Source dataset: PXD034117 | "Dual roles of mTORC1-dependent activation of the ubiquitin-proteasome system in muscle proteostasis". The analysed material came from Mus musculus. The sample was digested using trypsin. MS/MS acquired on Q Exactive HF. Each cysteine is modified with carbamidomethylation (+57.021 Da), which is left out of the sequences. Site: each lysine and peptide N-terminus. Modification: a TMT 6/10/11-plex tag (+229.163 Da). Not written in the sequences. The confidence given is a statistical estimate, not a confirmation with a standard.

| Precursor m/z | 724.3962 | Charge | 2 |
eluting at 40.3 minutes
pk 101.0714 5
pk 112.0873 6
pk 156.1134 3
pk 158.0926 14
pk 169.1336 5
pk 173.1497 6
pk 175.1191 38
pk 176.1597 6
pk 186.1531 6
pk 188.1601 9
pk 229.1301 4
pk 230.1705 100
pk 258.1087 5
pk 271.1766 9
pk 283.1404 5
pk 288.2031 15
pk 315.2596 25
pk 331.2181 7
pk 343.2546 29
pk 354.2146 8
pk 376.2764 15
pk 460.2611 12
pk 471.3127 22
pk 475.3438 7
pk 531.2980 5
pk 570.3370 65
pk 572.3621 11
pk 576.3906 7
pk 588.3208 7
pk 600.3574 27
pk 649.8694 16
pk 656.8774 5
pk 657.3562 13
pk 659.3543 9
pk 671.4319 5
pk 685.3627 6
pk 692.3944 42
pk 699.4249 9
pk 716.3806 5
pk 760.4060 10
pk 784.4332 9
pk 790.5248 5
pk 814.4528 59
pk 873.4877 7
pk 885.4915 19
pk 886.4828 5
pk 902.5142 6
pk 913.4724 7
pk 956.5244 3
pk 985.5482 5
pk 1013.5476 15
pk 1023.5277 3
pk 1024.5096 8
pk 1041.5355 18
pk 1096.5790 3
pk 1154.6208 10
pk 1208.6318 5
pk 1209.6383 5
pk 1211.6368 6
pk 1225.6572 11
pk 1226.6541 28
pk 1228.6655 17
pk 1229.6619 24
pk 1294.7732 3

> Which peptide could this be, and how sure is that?
IQEVDAQM(ox)LR
Estimated probability: 0.99

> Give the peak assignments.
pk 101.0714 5 [imm. Q]
pk 112.0873 6 [imm. R-NH3]
pk 156.1134 3 [?]
pk 158.0926 14 [y1-NH3]
pk 169.1336 5 [?]
pk 173.1497 6 [?]
pk 175.1191 38 [y1]
pk 176.1597 6 [?]
pk 186.1531 6 [?]
pk 188.1601 9 [?]
pk 229.1301 4 [?]
pk 230.1705 100 [tag ion]
pk 258.1087 5 [?]
pk 271.1766 9 [y2-NH3]
pk 283.1404 5 [?]
pk 288.2031 15 [y2]
pk 315.2596 25 [a1]
pk 331.2181 7 [?]
pk 343.2546 29 [b1]
pk 354.2146 8 [?]
pk 376.2764 15 [?]
pk 460.2611 12 [?]
pk 471.3127 22 [b2]
pk 475.3438 7 [?]
pk 531.2980 5 [?]
pk 570.3370 65 [y5-CH4SO]
pk 572.3621 11 [a3]
pk 576.3906 7 [?]
pk 588.3208 7 [?]
pk 600.3574 27 [b3]
pk 649.8694 16 [?]
pk 656.8774 5 [?]
pk 657.3562 13 [?]
pk 659.3543 9 [?]
pk 671.4319 5 [a4]
pk 685.3627 6 [y6-CH4SO]
pk 692.3944 42 [parent-CH4SO 2+]
pk 699.4249 9 [b4]
pk 716.3806 5 [?]
pk 760.4060 10 [?]
pk 784.4332 9 [y7-CH4SO]
pk 790.5248 5 [?]
pk 814.4528 59 [b5]
pk 873.4877 7 [?]
pk 885.4915 19 [b6]
pk 886.4828 5 [?]
pk 902.5142 6 [?]
pk 913.4724 7 [y8-CH4SO]
pk 956.5244 3 [?]
pk 985.5482 5 [a7]
pk 1013.5476 15 [b7]
pk 1023.5277 3 [?]
pk 1024.5096 8 [?]
pk 1041.5355 18 [y9-CH4SO]
pk 1096.5790 3 [b8-CH4SO]
pk 1154.6208 10 [?]
pk 1208.6318 5 [?]
pk 1209.6383 5 [?]
pk 1211.6368 6 [?]
pk 1225.6572 11 [?]
pk 1226.6541 28 [?]
pk 1228.6655 17 [?]
pk 1229.6619 24 [?]
pk 1294.7732 3 [?]
Probably co-isolated: TEAGATLTVK, charge 2, m/z 724.94; its peaks: 376.2764 y1, 460.2611 b2, 475.3438 y2, 531.2980 b3, 576.3906 y3, 588.3208 b4, 659.3543 b5, 760.4060 b6, 790.5248 y5, 873.4877 b7